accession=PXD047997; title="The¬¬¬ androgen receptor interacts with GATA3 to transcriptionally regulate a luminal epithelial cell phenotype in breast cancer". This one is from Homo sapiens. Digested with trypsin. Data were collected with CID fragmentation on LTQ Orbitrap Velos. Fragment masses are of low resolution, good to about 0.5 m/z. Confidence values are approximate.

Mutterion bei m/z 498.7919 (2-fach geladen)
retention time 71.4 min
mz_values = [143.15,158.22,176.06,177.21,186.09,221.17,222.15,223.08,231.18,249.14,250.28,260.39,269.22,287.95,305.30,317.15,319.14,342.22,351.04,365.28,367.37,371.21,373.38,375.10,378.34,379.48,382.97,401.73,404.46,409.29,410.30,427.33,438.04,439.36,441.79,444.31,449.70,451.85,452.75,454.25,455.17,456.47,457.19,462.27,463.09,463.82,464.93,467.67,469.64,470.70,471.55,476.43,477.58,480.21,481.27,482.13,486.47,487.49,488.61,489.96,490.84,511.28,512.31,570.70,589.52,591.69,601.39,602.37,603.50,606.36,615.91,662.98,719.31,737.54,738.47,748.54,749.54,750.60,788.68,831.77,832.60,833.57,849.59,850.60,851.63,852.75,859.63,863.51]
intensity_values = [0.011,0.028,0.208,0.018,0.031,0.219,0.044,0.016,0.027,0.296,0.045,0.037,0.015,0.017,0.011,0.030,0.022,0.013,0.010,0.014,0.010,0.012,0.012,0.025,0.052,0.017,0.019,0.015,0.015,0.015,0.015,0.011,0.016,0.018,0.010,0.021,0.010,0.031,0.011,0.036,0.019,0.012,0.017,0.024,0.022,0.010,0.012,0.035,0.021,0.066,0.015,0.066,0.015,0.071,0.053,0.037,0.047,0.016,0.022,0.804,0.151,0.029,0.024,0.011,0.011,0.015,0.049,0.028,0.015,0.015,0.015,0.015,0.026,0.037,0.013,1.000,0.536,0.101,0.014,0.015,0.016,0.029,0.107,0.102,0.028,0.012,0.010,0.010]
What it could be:
1. FTFDLLIK 0.99
Error: +0.1 ppm; Backbone bonds with an ion: 5 of 7; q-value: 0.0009; From protein: Androgen receptor (AR, P10275); Protein positions: 877-884; Cleavage: one end was not made by the enzyme; Order not shown by the fragments: I7-K8
Fragment matches:
- y(6), 748.54
- p-H2O(2+), 489.96
- y(6) iso1, 749.54
- b(2), 249.14
- a(2), 221.17
- y(7), 849.59
- b(3)-H2O, 378.34
- y(5), 601.39
- y(4), 486.47
- b(6), 737.54
- y(2), 260.39
- b(4), 511.28
- b(2)-H2O, 231.18
- b(3)-H2O iso1, 379.48
- y(4) iso1, 487.49
- b(6) iso1, 738.47